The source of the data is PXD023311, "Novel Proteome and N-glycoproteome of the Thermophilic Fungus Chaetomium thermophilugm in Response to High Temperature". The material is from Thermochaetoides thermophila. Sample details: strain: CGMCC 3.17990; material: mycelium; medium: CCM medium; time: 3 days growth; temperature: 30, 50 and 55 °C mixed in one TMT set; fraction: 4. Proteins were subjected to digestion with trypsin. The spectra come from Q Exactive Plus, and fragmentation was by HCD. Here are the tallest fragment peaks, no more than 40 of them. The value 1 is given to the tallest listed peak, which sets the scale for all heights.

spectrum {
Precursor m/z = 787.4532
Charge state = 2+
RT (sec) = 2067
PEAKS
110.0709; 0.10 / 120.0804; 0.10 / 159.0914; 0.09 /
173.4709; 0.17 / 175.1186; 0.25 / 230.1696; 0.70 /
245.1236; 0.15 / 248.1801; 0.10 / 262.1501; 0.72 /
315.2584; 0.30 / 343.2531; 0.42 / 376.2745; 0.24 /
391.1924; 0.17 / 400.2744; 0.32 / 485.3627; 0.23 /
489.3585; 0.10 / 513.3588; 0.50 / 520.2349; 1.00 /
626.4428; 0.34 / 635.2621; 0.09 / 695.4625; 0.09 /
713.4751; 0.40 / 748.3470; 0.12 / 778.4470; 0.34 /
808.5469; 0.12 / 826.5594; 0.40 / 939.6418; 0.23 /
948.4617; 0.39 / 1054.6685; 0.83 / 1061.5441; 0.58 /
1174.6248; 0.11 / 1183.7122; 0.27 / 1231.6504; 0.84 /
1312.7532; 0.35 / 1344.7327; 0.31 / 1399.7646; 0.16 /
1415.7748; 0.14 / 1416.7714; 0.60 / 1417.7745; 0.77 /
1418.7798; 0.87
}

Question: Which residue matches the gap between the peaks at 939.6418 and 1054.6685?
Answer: They sit 115.0267 apart, and that matches aspartate (D) (residue mass 115.0269).

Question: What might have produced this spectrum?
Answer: {"(tmt)-LGILSLLDEESR": 0.99}

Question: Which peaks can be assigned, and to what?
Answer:
y4	520.2349
y11	1231.6504
b8	1054.6685
y2	262.1501
tag ion	230.1696
y9	1061.5441
b3	513.3588
b1	343.2531
b5	713.4751
b6	826.5594
y8	948.4617
b10	1312.7532
b4	626.4428
prec-H2O++	778.4470
b2	400.2744
a1	315.2584
b9	1183.7122
y1	175.1186
a3	485.3627
b7	939.6418
y3	391.1924
y2-NH3	245.1236
y6	748.3470
b6-H2O	808.5469
y10	1174.6248
y5	635.2621
b5-H2O	695.4625

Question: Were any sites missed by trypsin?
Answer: There are none.

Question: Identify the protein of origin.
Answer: Putative myosin MYO2 protein (CTHT_0028070, G0S7G6, Chaetomium thermophilum), residues 521 to 532.

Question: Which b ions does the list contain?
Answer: b1, b2, b3, b4, b5, b6, b7, b8, b9 and b10.